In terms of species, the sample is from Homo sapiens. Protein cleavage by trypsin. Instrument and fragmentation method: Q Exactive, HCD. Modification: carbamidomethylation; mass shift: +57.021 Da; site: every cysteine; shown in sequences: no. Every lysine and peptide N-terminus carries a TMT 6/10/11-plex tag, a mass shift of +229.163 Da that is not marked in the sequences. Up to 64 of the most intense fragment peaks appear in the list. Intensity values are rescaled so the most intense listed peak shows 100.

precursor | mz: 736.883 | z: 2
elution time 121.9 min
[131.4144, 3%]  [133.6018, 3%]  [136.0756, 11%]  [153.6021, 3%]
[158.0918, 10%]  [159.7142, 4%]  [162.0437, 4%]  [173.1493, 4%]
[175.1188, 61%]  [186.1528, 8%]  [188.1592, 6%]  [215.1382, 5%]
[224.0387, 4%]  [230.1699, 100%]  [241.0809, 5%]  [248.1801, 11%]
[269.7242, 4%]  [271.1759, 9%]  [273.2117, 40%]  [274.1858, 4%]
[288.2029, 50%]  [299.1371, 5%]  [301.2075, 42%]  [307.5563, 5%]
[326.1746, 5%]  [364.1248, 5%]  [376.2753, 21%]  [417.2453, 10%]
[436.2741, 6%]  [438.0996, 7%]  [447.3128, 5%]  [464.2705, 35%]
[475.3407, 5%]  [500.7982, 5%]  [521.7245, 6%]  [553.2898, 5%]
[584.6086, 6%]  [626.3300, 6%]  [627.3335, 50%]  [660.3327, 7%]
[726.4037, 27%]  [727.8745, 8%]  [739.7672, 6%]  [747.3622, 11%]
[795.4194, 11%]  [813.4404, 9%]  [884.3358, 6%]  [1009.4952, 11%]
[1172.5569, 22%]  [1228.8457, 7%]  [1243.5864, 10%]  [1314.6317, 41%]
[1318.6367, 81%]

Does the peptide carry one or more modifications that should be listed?
Modifications to report: none.

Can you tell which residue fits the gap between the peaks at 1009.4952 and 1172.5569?
Peak-to-peak difference 163.0617; matches tyrosine (Y), residue mass 163.0633.

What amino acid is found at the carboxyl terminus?
Arginine, i.e. R.

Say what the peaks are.
y1 at 175.1188, y2 at 288.2029, y3 at 417.2453, y5 at 660.3327, y6 at 747.3622, y8 at 1009.4952, y9 at 1172.5569, b1 at 301.2075, b2 at 464.2705, b3 at 627.3335, b4 at 726.4037, b5 at 813.4404, y1-NH3 at 158.0918, y2-NH3 at 271.1759, b5-H2O at 795.4194, a1 at 273.2117, a2 at 436.2741, p-H2O++ at 727.8745, immonium Y at 136.0756, intact tag at 230.1699

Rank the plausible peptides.
AYYVSNEELR
Est. probability: 0.99

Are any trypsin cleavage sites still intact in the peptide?
No.

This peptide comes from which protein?
Elongation factor 1-gamma (EEF1G, P26641), residues 76 to 85.

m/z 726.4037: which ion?
Peak m/z 726.4037 -> b4: the first 4 residues (AYYV), charge 1+.